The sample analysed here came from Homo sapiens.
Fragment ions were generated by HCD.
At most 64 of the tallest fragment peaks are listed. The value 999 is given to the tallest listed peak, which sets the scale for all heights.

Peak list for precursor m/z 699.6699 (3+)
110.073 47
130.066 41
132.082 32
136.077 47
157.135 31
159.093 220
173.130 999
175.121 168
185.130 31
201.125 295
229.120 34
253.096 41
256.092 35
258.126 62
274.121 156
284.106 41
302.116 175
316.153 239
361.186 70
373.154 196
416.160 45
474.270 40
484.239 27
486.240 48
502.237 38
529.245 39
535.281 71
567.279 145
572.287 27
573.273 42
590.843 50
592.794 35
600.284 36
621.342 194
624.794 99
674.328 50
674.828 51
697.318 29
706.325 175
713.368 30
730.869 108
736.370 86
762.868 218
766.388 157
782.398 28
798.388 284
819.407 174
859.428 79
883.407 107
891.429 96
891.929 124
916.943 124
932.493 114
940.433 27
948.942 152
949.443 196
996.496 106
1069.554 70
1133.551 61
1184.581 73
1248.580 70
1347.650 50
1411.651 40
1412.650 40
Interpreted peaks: a_2 at 173.13, b_2 at 201.13, y_13^2+ at 798.39, b_3 at 316.15, imm W at 159.09, y_12^2+ at 762.87, y_15^2+ iso1 at 949.44, DWA internal at 373.15, y_5 at 621.34, y_11^2+ at 706.33, DW internal at 302.12, y_7-CH4SO at 819.41, y_1 at 175.12, y_13-CH4SO^2+ at 766.39, DW-CO internal at 274.12, y_15^2+ at 948.94, y_9^2+ at 567.28, y_15-CH4SO^2+ at 916.94, y_14^2+ iso1 at 891.93, y_8-CH4SO at 932.49, y_12-CH4SO^2+ at 730.87, y_7 at 883.41, y_8 at 996.50, y_10^2+ at 624.79, y_14^2+ at 891.43, y_6 at 736.37, y_14-CH4SO^2+ at 859.43, y_10-CH4SO at 1184.58, y_9-CH4SO^2+ at 535.28, y_3 at 361.19, y_10 at 1248.58, y_9-CH4SO at 1069.55, WA internal at 258.13, y_9 at 1133.55, y_11-CH4SO^2+ iso1 at 674.83, y_11-CH4SO at 1347.65, y_11-CH4SO^2+ at 674.33, LDWA internal at 486.24, imm Y at 136.08, imm H at 110.07, YDH internal at 416.16, b_5 at 573.27, DH internal at 253.10, y_4 at 474.27, y_11 iso1 at 1412.65, y_11 at 1411.65, LYDH internal at 529.25, b_4 at 502.24, y_10-CH4SO^2+ at 592.79, LD internal at 229.12, AL-CO internal at 157.14, AL internal at 185.13, y_11-H2O^2+ at 697.32, y_15-NH3^2+ at 940.43
Candidate sequences:
#1 SLDWALYDHLM(ox)DFLADR [99%]
PTMs: oxidation on M11 | Molecular formula: C95H137N23O29S | Calculated mass: 2095.9673 Da | Precursor error: +9.8 ppm | Taxon: Homo sapiens | Observed mass: 2095.988 Da | Stretches of unproven order: S1-L2, A15-D16